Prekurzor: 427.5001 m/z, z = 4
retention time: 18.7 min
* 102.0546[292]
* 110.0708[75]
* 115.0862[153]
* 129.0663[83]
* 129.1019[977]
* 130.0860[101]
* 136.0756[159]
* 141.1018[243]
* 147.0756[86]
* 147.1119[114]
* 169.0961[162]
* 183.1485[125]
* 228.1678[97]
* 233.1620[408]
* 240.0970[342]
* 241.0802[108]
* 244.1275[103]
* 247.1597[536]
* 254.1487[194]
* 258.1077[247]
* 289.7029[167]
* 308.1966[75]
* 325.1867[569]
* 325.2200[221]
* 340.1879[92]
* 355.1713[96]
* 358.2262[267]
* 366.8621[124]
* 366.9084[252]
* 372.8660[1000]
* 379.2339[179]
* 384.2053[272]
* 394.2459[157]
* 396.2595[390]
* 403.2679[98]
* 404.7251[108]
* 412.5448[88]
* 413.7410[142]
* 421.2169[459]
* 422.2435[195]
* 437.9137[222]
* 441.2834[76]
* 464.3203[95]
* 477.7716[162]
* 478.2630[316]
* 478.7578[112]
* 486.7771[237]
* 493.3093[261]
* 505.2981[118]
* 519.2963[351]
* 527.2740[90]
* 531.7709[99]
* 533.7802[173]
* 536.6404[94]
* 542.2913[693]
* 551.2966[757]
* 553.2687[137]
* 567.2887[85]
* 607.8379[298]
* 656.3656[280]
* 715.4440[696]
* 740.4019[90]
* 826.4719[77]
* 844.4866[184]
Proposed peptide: VKPAPIEQEPSKKQK
How sure: firm
Modifications: none | Monoisotopic mass: 1705.9727 Da | Error: -0.8 ppm | Matched intensity: 60% | Bonds covered: 11 of 14 | Protein: Serine--tRNA ligase, cytoplasmic (SARS1, P49591)
Interpreted peaks:
y1	147.1119
y3	403.2679
y6	715.4440
y6++	358.2262
y7	844.4866
y8++	486.7771
y9++	551.2966
y10++	607.8379
y11++	656.3656
y11+++	437.9137
y13++	740.4019
y14+++	536.6404
b2	228.1678
b3	325.2200
b4	396.2595
b5	493.3093
b5++	247.1597
y1-H2O	129.1019
y1-NH3	130.0860
y7-H2O	826.4719
y7-H2O++	413.7410
y8-H2O++	477.7716
y8-NH3++	478.2630
y9-H2O++	542.2913
b3-NH3	308.1966
b4-NH3	379.2339
internal-PA-CO	141.1018
internal-PA	169.0961
internal-EQ-H2O	240.0970
internal-EQ	258.1077
internal-PIE	340.1879
internal-KPAP	394.2459
internal-PSKK	441.2834
immonium E	102.0546

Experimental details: Source organism: Homo sapiens. Fragmentation | HCD.